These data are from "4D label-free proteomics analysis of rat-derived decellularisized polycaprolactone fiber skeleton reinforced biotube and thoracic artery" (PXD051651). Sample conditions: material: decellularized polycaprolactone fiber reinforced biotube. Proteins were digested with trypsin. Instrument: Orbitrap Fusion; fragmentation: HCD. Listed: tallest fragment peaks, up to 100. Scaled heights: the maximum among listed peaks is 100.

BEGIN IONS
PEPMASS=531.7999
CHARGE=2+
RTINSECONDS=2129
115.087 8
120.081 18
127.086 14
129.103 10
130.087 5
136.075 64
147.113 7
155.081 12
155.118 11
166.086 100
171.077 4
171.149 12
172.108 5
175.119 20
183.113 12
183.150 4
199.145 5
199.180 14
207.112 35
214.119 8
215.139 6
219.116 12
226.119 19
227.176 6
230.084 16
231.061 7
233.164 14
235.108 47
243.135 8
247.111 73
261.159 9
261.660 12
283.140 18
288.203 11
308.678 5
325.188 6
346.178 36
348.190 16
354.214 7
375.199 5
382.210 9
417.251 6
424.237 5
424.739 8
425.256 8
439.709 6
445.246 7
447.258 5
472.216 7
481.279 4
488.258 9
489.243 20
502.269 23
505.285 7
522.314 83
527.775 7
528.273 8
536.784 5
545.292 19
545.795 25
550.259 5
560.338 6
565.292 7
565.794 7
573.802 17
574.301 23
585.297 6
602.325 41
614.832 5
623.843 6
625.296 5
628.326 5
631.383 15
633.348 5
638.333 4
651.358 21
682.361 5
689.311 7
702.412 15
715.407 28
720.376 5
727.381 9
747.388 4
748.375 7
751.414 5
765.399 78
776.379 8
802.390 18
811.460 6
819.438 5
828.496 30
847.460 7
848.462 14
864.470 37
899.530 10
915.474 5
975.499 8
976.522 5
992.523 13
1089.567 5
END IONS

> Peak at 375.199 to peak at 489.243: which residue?
Spacing 114.044 -> asparagine (N), residue mass 114.043.

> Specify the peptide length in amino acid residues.
9 residues long.

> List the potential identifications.
YALILNNNK
ID confidence: 0.99

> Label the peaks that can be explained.
136.08 = immonium Y; 235.11 = b2; 602.33 = y5; 207.11 = a2; 828.50 = y7; 715.41 = y6; 489.24 = y4; 348.19 = b3; 129.10 = y1-H2O; 899.53 = y8; 261.16 = y2; 472.22 = y4-NH3; 147.11 = y1; 585.30 = y5-NH3; 811.46 = y7-NH3; 375.20 = y3; 130.09 = y1-NH3

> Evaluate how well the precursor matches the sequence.
The computed m/z is 531.8007; the error is therefore -1.6 ppm.

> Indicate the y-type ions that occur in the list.
y1, y2, y3, y4, y5, y6, y7 and y8.

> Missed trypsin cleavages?
No, none.

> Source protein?
Asporin (Aspn, A0A1W2Q6A1), residues 134 to 142.